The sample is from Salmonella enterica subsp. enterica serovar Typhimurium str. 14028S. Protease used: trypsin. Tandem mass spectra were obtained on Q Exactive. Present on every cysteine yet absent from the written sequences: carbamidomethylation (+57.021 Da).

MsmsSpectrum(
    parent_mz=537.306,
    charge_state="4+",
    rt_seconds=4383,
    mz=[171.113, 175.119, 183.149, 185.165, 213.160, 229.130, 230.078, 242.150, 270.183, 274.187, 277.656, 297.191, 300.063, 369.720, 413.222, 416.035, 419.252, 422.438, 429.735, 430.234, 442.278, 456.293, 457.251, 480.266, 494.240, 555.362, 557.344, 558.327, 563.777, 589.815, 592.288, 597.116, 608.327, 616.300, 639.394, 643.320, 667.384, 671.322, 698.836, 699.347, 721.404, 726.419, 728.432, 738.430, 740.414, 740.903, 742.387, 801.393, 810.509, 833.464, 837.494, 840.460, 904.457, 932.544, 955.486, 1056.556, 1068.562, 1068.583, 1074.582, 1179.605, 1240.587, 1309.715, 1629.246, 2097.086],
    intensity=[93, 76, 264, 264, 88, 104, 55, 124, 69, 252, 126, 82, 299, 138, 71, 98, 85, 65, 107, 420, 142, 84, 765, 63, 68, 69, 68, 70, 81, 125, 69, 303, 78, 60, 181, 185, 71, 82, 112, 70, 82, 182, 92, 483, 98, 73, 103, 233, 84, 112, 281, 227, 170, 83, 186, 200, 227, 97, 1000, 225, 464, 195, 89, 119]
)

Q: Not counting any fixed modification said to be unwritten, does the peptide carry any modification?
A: No reportable modification.

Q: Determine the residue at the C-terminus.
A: Residue: lysine (K).

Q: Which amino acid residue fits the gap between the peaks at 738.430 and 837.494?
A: Spacing 99.064 -> valine (V), residue mass 99.068.

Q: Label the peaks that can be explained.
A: y4 at 430.234, y5 at 558.327, y7 at 726.419, y8 at 840.460, y9 at 955.486, y10 at 1068.562, y12 at 1309.715, y14²⁺ at 740.414, b4 at 457.251, b4²⁺ at 229.130, b5²⁺ at 277.656, b6 at 667.384, b7 at 738.430, b7²⁺ at 369.720, b8 at 837.494, b8²⁺ at 419.252, y11-NH3 at 1179.605, y11-H2O²⁺ at 589.815, b7-NH3 at 721.404, a6 at 639.394, int. PAK at 297.191

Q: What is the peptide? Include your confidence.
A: TRAQPIAVIQIDNPAKPGEK
Confidence: near certain

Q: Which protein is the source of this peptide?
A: DUF2511 domain-containing protein (STM14_2278, A0A0F6B2J7, Salmonella typhimurium), residues 79 to 98; the same sequence is also encoded elsewhere (other genes: 13).

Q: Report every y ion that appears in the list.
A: y4, y5, y7, y8, y9, y10, y12 and y14.